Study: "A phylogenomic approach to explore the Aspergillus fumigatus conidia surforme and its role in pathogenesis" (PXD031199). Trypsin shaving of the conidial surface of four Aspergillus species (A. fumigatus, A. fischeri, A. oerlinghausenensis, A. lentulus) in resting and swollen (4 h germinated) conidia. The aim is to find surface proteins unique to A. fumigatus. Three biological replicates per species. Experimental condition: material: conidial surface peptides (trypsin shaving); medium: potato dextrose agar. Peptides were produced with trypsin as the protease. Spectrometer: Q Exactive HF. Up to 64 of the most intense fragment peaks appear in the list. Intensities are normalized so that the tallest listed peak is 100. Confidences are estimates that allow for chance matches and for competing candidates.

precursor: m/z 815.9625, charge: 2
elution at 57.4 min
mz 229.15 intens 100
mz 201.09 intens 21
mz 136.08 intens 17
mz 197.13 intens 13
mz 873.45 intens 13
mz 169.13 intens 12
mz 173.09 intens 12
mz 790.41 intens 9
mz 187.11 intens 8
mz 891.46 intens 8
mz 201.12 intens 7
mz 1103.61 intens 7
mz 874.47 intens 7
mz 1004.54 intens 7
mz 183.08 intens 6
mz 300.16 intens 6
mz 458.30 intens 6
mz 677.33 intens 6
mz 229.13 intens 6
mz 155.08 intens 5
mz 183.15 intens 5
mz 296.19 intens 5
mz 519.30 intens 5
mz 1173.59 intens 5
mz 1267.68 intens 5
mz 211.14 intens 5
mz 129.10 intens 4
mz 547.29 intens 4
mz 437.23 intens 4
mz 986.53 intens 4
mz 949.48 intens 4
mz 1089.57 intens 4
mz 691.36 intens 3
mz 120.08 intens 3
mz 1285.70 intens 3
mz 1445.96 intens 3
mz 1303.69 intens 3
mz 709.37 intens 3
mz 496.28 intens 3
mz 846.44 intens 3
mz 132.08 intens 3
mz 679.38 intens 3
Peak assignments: 229.15 [y2 +PL], 201.09 [b2 +EA], 300.16 [b3 +V], 496.28 [b5 +PV], 709.37 [b8 +VGG], 846.44 [b9 +H], 1089.57 [b12 +SGV], 1303.69 [b14 +TI], 211.14 [y2-H2O], 183.08 [b2-H2O], 1285.70 [b14-H2O], 173.09 [a2], 169.13 [internal VP-CO], 197.13 [internal VP], 201.12 [internal VT], 296.19 [internal VPV]
Match: EAVPVVGGHSGVTIVPL [almost certain, 99%]
Chemical formula: C74H123N19O22
Monoisotopic mass: 1629.9090 Da
Matched intensity: 57%
Cleavages seen: 8 of 16
Peptide ends: one end was not made by the enzyme
Order taken from the database: E1-A2, P4-V5, V6-G8, S10-V12, T13-I14, P16-L17